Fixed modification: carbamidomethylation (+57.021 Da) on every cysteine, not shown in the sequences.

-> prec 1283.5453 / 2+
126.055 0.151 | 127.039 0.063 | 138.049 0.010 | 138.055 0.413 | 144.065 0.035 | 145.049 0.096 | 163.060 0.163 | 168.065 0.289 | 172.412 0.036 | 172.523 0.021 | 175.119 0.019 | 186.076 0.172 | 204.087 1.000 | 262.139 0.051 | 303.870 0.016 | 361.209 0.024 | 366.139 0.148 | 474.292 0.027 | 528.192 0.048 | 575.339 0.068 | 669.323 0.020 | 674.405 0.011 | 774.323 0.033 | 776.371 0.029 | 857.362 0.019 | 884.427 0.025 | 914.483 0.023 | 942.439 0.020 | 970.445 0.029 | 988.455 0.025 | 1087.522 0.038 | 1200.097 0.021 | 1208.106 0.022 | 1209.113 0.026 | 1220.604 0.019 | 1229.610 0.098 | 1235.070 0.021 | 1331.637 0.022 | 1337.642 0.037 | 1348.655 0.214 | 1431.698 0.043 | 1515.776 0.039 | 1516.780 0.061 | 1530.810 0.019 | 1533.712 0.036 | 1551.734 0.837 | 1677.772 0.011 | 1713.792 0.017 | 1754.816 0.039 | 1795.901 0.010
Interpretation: VDWCN[+1216.4229]VTLVDK with an M+1 precursor
Confidence: strong
Alternative assignments: none
PTMs: an N-glycan of composition HexNAc2Hex5 on N5 | Formula: C105H169N17O54S | From protein: Alpha-sarcoglycan (SGCA, Q16586) | Residues: 242-252 | Protein's organism: Homo sapiens | Residues the ladder does not order: V1-N5, D10-K11
Fragment annotation: 204.087 = HexNAc oxonium | 1551.734 = Y1 | 138.055 = HexNAc fragment oxonium | 168.065 = HexNAc-2H2O oxonium | 1348.655 = Y0 | 186.076 = HexNAc-H2O oxonium | 366.139 = HexHexNAc oxonium | 575.339 = y5 | 262.139 = y2 | 528.192 = Hex2HexNAc oxonium | 1754.816 = Y2 | 1087.522 = b9 | 144.065 = HexNAc fragment oxonium | 774.323 = b6 | 970.445 = b8-H2O | 776.371 = Y1(2+) | 474.292 = y4 | 988.455 = b8 | 361.209 = y3 | 857.362 = b7-H2O | 674.405 = y6

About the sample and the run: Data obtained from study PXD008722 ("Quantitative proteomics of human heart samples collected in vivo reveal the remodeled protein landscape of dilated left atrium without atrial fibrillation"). Derived from Homo sapiens. Experimental condition: material: right atrium biopsy; clinical group: mitral valve regurgitation; fraction: 10. Proteolysis was carried out with trypsin. Peptides were fragmented with HCD and the spectra were recorded on Q Exactive.